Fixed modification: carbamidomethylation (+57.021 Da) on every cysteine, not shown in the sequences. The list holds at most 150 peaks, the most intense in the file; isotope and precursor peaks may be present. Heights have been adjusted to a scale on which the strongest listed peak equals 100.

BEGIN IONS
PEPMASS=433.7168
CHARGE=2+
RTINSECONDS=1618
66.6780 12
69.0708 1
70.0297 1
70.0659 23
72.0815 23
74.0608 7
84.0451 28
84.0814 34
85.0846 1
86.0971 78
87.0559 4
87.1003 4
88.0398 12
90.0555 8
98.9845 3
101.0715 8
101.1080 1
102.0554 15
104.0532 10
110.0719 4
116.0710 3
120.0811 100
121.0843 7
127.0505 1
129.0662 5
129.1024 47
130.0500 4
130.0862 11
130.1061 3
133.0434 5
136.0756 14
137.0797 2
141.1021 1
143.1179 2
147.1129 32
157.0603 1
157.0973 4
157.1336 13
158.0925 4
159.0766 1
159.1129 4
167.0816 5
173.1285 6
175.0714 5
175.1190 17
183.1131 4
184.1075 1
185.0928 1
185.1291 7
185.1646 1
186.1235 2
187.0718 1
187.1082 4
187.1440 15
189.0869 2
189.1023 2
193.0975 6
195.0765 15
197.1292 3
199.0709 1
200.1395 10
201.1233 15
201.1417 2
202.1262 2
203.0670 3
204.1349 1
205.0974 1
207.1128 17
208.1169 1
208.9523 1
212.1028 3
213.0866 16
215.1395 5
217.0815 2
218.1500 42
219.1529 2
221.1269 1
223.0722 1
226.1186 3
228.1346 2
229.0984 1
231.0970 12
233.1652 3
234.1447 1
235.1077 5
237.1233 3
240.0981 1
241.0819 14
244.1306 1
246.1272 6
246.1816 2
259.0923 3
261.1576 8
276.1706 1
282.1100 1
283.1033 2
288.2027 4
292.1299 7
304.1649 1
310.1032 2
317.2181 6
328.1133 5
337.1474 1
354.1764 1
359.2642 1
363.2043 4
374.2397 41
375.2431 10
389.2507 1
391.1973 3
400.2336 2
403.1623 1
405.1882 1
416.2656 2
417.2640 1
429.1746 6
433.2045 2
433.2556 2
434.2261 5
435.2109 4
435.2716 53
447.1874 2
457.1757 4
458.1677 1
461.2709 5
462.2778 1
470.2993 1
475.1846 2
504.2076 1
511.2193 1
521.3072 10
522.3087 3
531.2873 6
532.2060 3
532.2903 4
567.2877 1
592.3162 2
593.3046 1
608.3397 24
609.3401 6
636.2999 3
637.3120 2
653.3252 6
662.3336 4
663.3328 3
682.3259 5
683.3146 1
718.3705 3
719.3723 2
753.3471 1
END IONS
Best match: EESFGVAK [almost certain, 99%]
Mods: none | Chemical formula: C38H59N9O14 | Monoisotopic mass: 865.4181 Da | Matched intensity: 48% | Backbone bonds with an ion: 6 of 7 | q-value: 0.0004 | Protein: ATP/GTP binding protein (GL50803_0010370, A8B588) | Taxon: Giardia intestinalis | Observed mass: 865.419 Da | Stretches of unproven order: none
Fragment assignments:
| m/z | ion |
|---|---|
| 72.0815 | immonium V |
| 84.0451 | immonium E-H2O |
| 84.0814 | immonium K-NH3 |
| 85.0846 | immonium K-NH3 M+1 |
| 101.1080 | immonium K |
| 102.0554 | a1 |
| 120.0811 | immonium F |
| 121.0843 | immonium F M+1 |
| 129.1024 | y1-H2O |
| 130.0862 | y1-NH3 |
| 130.1061 | y1-H2O M+1 |
| 147.1129 | y1 |
| 200.1395 | y2-H2O |
| 201.1233 | y2-NH3 |
| 201.1417 | y2-H2O M+1 |
| 202.1262 | y2-NH3 M+1 |
| 218.1500 | y2 |
| 219.1529 | y2 M+1 |
| 228.1346 | internal GVA |
| 231.0970 | a2 |
| 241.0819 | b2-H2O |
| 259.0923 | b2 |
| 261.1576 | y5++ |
| 292.1299 | internal SFG |
| 304.1649 | internal FGV |
| 317.2181 | y3 |
| 328.1133 | b3-H2O |
| 374.2397 | y4 |
| 375.2431 | y4 M+1 |
| 391.1973 | internal SFGV |
| 475.1846 | b4-H2O |
| 521.3072 | y5 |
| 522.3087 | y5 M+1 |
| 532.2060 | b5-H2O |
| 608.3397 | y6 |
| 609.3401 | y6 M+1 |

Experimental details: This one is from Giardia lamblia ATCC 50803. Digestion: trypsin. Fragmentation by HCD; spectra measured on Q Exactive Plus.